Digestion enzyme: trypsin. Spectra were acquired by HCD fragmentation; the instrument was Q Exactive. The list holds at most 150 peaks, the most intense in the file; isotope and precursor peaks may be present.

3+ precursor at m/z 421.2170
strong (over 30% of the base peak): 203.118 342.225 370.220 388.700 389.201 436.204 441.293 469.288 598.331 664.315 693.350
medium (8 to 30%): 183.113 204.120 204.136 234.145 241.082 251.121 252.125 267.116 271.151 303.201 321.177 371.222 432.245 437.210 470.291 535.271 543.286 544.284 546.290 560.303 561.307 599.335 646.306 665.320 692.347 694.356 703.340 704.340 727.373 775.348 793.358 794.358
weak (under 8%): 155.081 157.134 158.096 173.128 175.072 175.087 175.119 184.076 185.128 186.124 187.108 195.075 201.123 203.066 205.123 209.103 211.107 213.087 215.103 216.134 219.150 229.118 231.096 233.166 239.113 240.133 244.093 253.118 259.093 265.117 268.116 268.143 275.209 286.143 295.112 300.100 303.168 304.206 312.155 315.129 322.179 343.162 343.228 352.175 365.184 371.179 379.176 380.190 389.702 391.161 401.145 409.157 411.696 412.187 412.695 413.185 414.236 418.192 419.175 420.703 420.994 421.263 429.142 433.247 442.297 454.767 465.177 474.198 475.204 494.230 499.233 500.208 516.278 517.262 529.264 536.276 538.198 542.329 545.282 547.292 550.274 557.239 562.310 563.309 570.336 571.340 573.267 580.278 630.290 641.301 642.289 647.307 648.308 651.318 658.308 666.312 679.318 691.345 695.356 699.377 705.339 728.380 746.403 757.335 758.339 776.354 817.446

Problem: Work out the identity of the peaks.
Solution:
- y2 +SK, 234.15
- y3 +S, 321.18
- y4 +D, 436.20
- y5 +V, 535.27
- y5^2+, 268.14
- y6 +E, 664.32
- y7 +E, 793.36
- b3 +RGG, 271.15
- b4 +V, 370.22
- b5 +V, 469.29
- b6 +E, 598.33
- b7 +E, 727.37
- y2-H2O, 216.13
- y3-H2O, 303.17
- y4-H2O, 418.19
- y4-NH3, 419.18
- y5-H2O, 517.26
- y6-H2O, 646.31
- y7-H2O, 775.35
- a4, 342.23
- a5, 441.29
- a6, 570.34
- a7, 699.38
- y3 13C, 322.18
- a4 13C, 343.23
- b4 13C, 371.22
- y4 13C, 437.21
- a5 13C, 442.30
- b5 13C, 470.29
- y5 13C, 536.28
- a6 13C, 571.34
- b6 13C, 599.34
- y6-H2O 13C, 647.31
- y6 13C, 665.32
- b7 13C, 728.38
- y7-H2O 13C, 776.35
- y7 13C, 794.36

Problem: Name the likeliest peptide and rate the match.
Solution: RGGVVEEVDSSK - 0.99
Apparently also in the isolation window: M(+15.99)FNEVGK, charge 2, m/z 420.70; its peaks: y2 204.14, b2 295.11, y3 303.20, b3 409.16, y4 432.25, b4 538.20, y5 546.29